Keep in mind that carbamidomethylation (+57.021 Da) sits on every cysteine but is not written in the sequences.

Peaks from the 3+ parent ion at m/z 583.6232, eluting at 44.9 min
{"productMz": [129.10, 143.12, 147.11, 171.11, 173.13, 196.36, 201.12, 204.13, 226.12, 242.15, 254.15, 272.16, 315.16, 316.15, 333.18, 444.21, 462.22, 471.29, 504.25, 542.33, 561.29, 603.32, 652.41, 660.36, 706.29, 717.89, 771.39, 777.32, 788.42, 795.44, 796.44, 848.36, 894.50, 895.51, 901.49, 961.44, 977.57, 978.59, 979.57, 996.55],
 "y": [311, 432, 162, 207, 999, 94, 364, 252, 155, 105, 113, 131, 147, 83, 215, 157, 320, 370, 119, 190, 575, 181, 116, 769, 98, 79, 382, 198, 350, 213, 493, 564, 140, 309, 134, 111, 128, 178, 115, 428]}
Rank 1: MKEMGEAALQVVEEGK [99%]
Modified residues: none; Share of listed intensity explained: 47%; From protein: Valine--tRNA ligase, mitochondrial (SMACR_05409, A0A8S8ZMW2); Residues: 508-523; Organism: Sordaria macrospora; Measured neutral mass: 1747.848 Da; Order taken from the database: M1-E6
Peak annotations: 147.11 y1+ | 204.13 y2+ | 333.18 y3+ | 462.22 y4+ | 561.29 y5+ | 660.36 y6+ | 788.42 y7+ | 901.49 y8+ | 706.29 b6+ | 777.32 b7+ | 848.36 b8+ | 961.44 b9+ | 129.10 y1-H2O+ | 315.16 y3-H2O+ | 316.15 y3-NH3+ | 444.21 y4-H2O+ | 771.39 y7-NH3+ | 242.15 internal LQ

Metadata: Species of origin: Sordaria macrospora. The proteins were cleaved with trypsin.